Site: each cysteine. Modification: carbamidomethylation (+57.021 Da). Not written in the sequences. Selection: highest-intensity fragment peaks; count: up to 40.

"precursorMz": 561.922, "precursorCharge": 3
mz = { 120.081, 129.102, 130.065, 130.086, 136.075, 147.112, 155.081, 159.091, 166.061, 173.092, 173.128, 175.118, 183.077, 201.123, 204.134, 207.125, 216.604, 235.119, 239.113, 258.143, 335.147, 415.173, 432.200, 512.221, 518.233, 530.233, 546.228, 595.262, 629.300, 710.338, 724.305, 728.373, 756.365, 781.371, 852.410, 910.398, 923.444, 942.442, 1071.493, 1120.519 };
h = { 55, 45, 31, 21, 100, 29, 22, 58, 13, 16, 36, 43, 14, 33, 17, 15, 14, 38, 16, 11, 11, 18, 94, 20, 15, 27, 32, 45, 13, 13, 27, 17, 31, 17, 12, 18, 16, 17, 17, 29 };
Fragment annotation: {"imm. Y": 136.075, "imm. W": 159.091, "a2": 173.092, "y1": 175.118, "b2-H2O": 183.077, "int(PH-CO)": 207.125, "y3^2+": 216.604, "int(PH)": 235.119, "y2": 335.147, "y3-NH3": 415.173, "y3": 432.200, "b5-H2O": 546.228, "y4": 595.262, "y5": 724.305, "b7-H2O": 756.365, "b8-H2O": 942.442, "b9-H2O": 1071.493, "y8": 1120.519}
Interpretation: EAEPHPLWEYPCR (firm, 99%)
Calculated monoisotopic mass: 1682.7511 Da
Explained intensity: 56%
Protein match: Protein arginine N-methyltransferase 7 (Prmt7, Q922X9)
Protein's organism: Mus musculus

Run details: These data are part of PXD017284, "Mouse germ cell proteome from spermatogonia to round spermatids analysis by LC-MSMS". The specimen is from Mus musculus. For digestion, trypsin was used. Acquired on Q Exactive HF with HCD.